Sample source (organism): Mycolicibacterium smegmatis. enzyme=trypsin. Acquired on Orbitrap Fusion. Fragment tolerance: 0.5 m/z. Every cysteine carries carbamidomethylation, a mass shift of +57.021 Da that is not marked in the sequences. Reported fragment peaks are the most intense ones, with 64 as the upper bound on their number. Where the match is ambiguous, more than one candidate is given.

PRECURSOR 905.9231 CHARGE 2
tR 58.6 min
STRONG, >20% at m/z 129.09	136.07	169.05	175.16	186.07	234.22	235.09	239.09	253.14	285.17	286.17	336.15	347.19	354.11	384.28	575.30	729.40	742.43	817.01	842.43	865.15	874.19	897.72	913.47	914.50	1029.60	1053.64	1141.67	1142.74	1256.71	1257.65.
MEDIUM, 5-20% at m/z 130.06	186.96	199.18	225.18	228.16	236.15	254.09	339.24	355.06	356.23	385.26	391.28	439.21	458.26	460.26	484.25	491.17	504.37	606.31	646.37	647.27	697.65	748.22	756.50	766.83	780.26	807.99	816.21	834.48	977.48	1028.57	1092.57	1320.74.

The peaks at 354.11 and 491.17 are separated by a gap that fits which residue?
The two peaks differ by 137.06; this matches histidine (H), residue mass 137.06.

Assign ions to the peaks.
| m/z | ion |
|---|---|
| 175.16 | y1 +R |
| 391.28 | y3 +TD |
| 504.37 | y4 +I |
| 575.30 | y5 +A |
| 646.37 | y6 +A |
| 977.48 | y9 +AM(+15.99)L |
| 1092.57 | y10 +D |
| 1320.74 | y12 +DL |
| 729.40 | y13++ +H |
| 253.14 | b2 +DH |
| 354.11 | b3 +T |
| 491.17 | b4 +H |
| 606.31 | b5 +D |
| 834.48 | b7 +LD |
| 742.43 | y7-NH3 |
| 336.15 | b3-H2O |
| 816.21 | b7-H2O |
| 225.18 | a2 |

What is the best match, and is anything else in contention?
DHTHDLDAM(+15.99)LAAITDR (firm)

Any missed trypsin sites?
None present.

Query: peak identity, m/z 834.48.
The ion at m/z 834.48 is b7, corresponding to the first 7 residues (DHTHDLD), charge 1+.

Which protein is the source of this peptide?
Aromatic amino acid aminotransferase (pat, A0R5X8), residues 129 to 144.